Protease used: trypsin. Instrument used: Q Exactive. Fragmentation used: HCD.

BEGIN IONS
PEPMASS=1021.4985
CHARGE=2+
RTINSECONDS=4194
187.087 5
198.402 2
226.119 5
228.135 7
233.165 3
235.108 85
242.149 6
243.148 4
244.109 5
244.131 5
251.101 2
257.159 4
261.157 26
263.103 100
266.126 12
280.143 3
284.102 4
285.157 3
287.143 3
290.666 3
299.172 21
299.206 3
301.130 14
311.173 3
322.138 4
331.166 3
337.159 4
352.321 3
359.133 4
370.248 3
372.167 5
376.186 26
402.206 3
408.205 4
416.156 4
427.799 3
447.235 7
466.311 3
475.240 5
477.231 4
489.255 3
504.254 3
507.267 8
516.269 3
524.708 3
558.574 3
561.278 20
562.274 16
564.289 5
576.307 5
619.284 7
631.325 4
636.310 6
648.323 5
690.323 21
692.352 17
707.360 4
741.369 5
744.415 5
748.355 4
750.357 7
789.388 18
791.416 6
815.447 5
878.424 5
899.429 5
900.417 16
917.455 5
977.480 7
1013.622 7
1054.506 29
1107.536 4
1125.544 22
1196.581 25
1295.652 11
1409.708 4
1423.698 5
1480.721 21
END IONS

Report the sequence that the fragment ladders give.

Precursor m/z 1021.4985, charge 2+, neutral mass 2040.982 Da.

y-ion ladder, read starting at the C-terminus, from H2O plus a proton (19.018):
y2 261.157: +242.139 = possibly E + L/I, or K + N (order not shown)
y3 447.235: +186.078 = W
y4 504.254: +57.019 = G
y5 561.278: +57.024 = G
y6 690.323: +129.045 = E
y7 789.388: +99.065 = V
y9 1054.506: +265.118 = possibly H + Q (order not shown)
y11 1196.581: +142.075 = tentatively A + A
y12 1295.652: +99.071 = V
y 1423.698: +128.046 = possibly Q, or A + G (order not shown)
y 1480.721: +57.023 = G
From the last y ion up to MH+: 561.27 = an unread stretch

We read the b series from the N-terminus, starting from a proton (1.007):
b2 263.103: +262.096 = possibly D + F, or M + M (order not shown)
b3 376.186: +113.083 = L/I
b4 562.274: +186.088 = W
b5 619.284: +57.010 = G
b 917.455: +298.171 = an unread stretch
b 1125.544: +208.089 = possibly A + H (order not shown)

Given the precursor mass, the b ion at 917.455 and the y ion at 1196.581 break bonds that are 71.04 apart: A
Given the precursor mass, the b ion at 917.455 and the y ion at 1054.506 break bonds that are 71.04 apart: A
Given the precursor mass, the b ion at 1125.544 and the y ion at 1054.506 break bonds that are 137.05 apart: H
Given the precursor mass, the b ion at 1125.544 and the y ion at 789.388 break bonds that are 128.06 apart: Q

Sequence with mass gaps: (262.096 Da)LWG(128.046 Da)VAAHQVEGGW(242.139 Da). L = Leu or Ile.

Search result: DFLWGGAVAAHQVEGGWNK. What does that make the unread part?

DF weighs 262.095, for the gap of 262.096.
GA weighs 128.059, for the gap of 128.046.
NK weighs 242.138, for the gap of 242.139.
Whole peptide: calculated 2040.981 Da, measured 2040.982.

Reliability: very high, 99%
Peaks accounted for:
- 261.157: y2
- 447.235: y3
- 504.254: y4
- 561.278: y5
- 690.323: y6
- 789.388: y7
- 1054.506: y9
- 1196.581: y11
- 1295.652: y12
- 648.323: y12^2
- 1423.698: y14
- 1480.721: y15
- 263.103: b2
- 376.186: b3
- 562.274: b4
- 619.284: b5
- 917.455: b9
- 1125.544: b11
- 741.369: b14^2
- 244.131: y2-NH3
- 900.417: y8-NH3
- 899.429: b9-H2O
- 1107.536: b11-H2O
- 235.108: a2
- 228.135: QV internal
- 242.149: AVA internal
- 244.109: WG internal
- 266.126: HQ internal
- 285.157: GGAV internal
- 299.172: GAVA internal
- 301.130: WN internal
- 337.159: AHQ internal
- 372.167: WGGA internal